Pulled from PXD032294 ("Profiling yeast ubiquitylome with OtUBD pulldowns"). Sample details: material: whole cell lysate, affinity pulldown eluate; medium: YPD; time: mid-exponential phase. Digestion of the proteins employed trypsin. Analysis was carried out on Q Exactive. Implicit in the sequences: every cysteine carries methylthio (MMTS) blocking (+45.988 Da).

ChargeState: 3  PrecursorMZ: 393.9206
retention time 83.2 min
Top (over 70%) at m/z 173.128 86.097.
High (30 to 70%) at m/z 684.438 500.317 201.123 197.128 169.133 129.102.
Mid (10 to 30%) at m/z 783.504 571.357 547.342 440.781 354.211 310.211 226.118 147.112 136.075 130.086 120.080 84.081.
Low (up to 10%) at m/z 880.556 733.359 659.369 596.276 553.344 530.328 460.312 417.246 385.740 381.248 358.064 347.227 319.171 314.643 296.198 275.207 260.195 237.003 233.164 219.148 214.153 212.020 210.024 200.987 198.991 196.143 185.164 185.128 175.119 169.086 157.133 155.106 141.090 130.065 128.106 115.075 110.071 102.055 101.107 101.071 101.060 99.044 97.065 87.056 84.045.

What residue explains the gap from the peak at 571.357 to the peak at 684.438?
The gap comes to 113.081. The residue that fits is leucine or isoleucine (L/I), residue mass 113.084.

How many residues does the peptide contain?
Peptide length = 11 residues.

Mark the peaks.
- 147.112: y1 +K
- 275.207: y2 +K
- 500.317: y4 +PQ
- 571.357: y5 +A
- 684.438: y6 +L
- 783.504: y7 +V
- 880.556: y8 +P
- 440.781: y8^2+
- 201.123: b2 +SL
- 129.102: y1-H2O
- 130.086: y1-NH3
- 173.128: a2
- 157.133: internal LA-CO
- 169.133: internal VP-CO
- 185.128: internal LA
- 197.128: internal VP
- 226.118: internal PQ
- 310.211: internal LVP
- 354.211: internal PQK
- 381.248: internal PVLA
- 84.045: imm(Q-NH3)
- 84.081: imm(K-NH3)
- 86.097: imm(L/I)
- 101.071: imm(Q)
- 101.107: imm(K)

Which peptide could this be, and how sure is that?
SLVPVLAPQKK
ID confidence: high, 99%

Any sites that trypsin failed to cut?
1, on the C-terminal side of K10.

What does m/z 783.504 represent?
m/z 783.504 is due to y7, that is, the last 7 residues (VLAPQKK), charge 1+.

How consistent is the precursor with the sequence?
Theoretical m/z 393.9202; mass error +1.1 ppm.

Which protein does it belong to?
Altered inheritance of mitochondria protein 44 (AIM44, Q99299), residues 368 to 378.